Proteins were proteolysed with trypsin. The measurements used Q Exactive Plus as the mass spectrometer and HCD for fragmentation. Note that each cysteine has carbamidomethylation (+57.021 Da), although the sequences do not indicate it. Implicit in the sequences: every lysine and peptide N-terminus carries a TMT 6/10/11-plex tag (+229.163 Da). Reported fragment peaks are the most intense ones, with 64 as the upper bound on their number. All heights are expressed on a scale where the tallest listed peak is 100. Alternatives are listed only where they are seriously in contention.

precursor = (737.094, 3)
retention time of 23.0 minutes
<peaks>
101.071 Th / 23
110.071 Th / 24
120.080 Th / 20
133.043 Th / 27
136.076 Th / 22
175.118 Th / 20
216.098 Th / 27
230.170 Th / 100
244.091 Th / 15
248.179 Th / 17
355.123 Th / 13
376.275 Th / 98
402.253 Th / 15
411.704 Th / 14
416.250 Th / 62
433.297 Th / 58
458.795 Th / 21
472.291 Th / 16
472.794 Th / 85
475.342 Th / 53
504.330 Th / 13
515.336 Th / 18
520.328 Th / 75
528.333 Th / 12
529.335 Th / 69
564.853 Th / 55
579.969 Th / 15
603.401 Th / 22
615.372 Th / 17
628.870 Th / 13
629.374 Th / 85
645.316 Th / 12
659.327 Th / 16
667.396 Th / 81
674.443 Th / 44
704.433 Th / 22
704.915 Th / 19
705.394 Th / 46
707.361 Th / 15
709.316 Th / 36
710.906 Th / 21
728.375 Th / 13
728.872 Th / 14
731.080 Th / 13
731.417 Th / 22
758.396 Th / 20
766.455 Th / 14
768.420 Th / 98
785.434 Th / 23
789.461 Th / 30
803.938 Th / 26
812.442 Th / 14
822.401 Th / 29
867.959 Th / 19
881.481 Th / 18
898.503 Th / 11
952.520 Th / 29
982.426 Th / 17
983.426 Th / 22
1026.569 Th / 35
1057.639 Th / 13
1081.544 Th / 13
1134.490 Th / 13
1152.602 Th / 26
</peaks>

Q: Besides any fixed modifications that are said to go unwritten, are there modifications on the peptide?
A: No reportable modification.

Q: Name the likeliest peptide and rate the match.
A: DKEIIAEYDAQVK (confidence 99%)

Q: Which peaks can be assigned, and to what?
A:
376.275,y1
475.342,y2
603.401,y3
674.443,y4
789.461,y5
952.520,y6
1152.602,y8
416.250,b3²⁺
472.794,b4²⁺
529.335,b5²⁺
564.853,b6²⁺
629.374,b7²⁺
710.906,b8²⁺
768.420,b9²⁺
803.938,b10²⁺
867.959,b11²⁺
520.328,b5-H2O²⁺
731.417,prec-NH3³⁺
101.071,Q immonium
136.076,Y immonium
230.170,whole tag

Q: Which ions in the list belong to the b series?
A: b3, b4, b5, b6, b7, b8, b9, b10 and b11.

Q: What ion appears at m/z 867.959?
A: It is b11²⁺ at m/z 867.959: the first 11 residues (DKEIIAEYDAQ), charge 2+.